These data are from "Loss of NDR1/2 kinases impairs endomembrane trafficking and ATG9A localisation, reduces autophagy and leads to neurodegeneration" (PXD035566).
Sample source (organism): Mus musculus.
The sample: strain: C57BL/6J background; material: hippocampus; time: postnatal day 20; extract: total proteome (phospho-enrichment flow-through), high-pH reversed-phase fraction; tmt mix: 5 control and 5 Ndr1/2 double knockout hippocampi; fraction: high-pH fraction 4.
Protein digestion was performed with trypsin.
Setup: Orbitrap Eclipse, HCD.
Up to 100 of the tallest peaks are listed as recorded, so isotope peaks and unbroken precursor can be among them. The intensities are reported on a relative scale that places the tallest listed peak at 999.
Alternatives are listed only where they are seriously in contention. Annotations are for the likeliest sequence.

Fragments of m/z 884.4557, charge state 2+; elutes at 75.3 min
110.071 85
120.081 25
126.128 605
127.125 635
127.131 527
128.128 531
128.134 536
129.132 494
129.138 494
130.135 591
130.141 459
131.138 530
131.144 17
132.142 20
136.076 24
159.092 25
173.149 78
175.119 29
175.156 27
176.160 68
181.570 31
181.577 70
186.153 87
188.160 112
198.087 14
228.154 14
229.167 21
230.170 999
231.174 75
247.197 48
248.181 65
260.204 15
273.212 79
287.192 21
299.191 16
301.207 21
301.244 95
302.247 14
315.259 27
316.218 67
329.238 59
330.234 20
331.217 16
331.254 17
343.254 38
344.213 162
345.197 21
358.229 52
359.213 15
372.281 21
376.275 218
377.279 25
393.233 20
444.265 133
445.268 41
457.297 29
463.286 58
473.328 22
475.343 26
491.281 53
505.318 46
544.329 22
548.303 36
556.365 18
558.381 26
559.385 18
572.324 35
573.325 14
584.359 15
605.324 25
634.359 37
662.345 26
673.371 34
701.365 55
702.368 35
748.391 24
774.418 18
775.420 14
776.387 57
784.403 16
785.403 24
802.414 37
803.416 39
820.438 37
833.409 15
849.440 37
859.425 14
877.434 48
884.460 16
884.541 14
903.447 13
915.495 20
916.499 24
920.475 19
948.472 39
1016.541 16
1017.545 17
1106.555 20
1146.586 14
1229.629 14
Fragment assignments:
ion	m/z
y1+	376.275
y2+	505.318
y3+	634.359
y4+	820.438
b1+	344.213
b2+	491.281
b3+	548.303
b4+	605.324
b5+	662.345
b6+	776.387
b7+	877.434
b8+	948.472
y4-NH3+	803.416
b7-H2O+	859.425
a1+	316.218
a2+	463.286
a6+	748.391
a7+	849.440
a8+	920.475
precursor++	884.460
imm. F	120.081
imm. W	159.092
whole tag	230.170
tag reporter	126.128
tag reporter	127.125
tag reporter	127.131
tag reporter	128.128
tag reporter	128.134
tag reporter	129.132
tag reporter	129.138
tag reporter	130.135
tag reporter	130.141
tag reporter	131.138
tag reporter	131.144
tag reporter M+1	132.142
whole tag M+1	231.174
y1+ M+1	377.279
Proposed peptide: [+229.1629]-NFGGGNTAWEEK[+229.1629]
Est. probability: 99%
Modifications: a TMT 6/10/11-plex tag on the N-terminus and a TMT 6/10/11-plex tag on K12
Calculated monoisotopic mass: 1766.8993 Da
From protein: Protein disulfide isomerase Creld2 (Creld2, Q9CYA0)
Residues: 50-61
Organism: Mus musculus